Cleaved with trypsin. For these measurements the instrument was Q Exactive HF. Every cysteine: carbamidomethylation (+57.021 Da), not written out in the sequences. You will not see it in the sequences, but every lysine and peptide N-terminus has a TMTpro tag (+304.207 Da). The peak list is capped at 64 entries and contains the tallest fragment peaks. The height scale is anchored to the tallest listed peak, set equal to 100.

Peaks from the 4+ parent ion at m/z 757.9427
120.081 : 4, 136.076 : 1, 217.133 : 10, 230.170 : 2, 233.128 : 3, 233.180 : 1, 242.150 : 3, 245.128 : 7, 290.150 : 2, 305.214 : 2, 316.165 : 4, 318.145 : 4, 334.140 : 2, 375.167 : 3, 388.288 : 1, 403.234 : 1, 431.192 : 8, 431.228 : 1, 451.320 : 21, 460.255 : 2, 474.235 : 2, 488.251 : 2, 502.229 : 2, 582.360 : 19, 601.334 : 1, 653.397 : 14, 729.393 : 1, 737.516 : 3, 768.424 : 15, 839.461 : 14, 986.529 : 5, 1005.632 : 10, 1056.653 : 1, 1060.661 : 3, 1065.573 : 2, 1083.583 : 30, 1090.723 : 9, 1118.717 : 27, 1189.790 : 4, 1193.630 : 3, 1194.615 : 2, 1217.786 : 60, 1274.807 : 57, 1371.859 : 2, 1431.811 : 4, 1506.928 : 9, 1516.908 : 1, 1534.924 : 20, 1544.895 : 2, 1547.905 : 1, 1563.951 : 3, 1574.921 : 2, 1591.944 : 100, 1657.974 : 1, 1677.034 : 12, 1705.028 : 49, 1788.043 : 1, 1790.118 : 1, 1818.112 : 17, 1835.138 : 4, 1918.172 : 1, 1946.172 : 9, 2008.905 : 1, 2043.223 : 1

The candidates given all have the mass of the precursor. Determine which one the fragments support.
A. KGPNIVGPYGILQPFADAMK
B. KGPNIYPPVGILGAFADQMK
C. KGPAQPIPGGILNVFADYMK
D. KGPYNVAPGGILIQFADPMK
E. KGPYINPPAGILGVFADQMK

A.

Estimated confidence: 99%
Fragment assignments:
451.32: y1
582.36: y2
653.40: y3
768.42: y4
839.46: y5
986.53: y6
1083.58: y7
737.52: b1
1005.63: b4
1118.72: b5
1217.79: b6
1274.81: b7
1371.86: b8
1534.92: b9
1591.94: b10
1705.03: b11
1818.11: b12
1946.17: b13
2043.22: b14
1065.57: y7-H2O
1193.63: y8-H2O
1194.62: y8-NH3
1516.91: b9-H2O
1574.92: b10-NH3
1090.72: a5
1189.79: a6
1506.93: a9
1563.95: a10
1677.03: a11
1790.12: a12
1918.17: a13
217.13: int(PF-CO)
242.15: int(LQ)
245.13: int(PF)
316.17: int(PFA)
318.15: int(GPY)
334.14: int(FAD)
375.17: int(GPYG)
431.19: int(PFAD)
431.23: int(PYGI)
502.23: int(PFADA)
120.08: imm. F
136.08: imm. Y
305.21: cleaved tag